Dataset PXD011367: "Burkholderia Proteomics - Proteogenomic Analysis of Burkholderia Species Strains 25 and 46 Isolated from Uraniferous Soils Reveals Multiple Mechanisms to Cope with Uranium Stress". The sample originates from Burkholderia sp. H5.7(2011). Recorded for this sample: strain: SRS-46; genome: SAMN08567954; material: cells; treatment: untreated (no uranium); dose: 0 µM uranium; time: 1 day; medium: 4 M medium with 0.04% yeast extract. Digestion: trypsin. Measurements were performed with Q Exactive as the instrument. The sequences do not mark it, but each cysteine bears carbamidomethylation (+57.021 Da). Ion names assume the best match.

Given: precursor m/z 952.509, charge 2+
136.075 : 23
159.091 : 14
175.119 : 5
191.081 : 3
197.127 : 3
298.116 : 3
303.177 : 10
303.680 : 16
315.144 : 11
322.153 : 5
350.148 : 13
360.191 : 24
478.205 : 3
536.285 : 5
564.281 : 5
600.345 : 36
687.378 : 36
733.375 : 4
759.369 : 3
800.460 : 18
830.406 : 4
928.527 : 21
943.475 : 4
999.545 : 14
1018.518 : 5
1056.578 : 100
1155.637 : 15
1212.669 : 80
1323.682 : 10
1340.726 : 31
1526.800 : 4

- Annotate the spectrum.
  m/z 175.119: y1
m/z 303.177: y2
m/z 600.345: y5
m/z 687.378: y6
m/z 800.460: y7
m/z 928.527: y8
m/z 1056.578: y10
m/z 1155.637: y11
m/z 1212.669: y12
m/z 1340.726: y13
m/z 1526.800: y14
m/z 564.281: b4
m/z 197.127: b2-18
m/z 360.191: b3-18
m/z 536.285: a4
m/z 315.144: internal WQ
m/z 322.153: internal YW-28
m/z 350.148: internal YW
m/z 478.205: internal YWQ
m/z 136.075: immonium Y
m/z 159.091: immonium W

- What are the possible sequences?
  LTYWQGVGAQLSPTVQR
Confidence: 0.99

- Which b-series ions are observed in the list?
  b4.

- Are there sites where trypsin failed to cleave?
  None present.

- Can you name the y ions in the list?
  y1, y2, y5, y6, y7, y8, y10, y11, y12, y13 and y14.

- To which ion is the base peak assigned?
  That peak, m/z 1056.578, is y10: the last 10 residues (GAQLSPTVQR), charge 1+.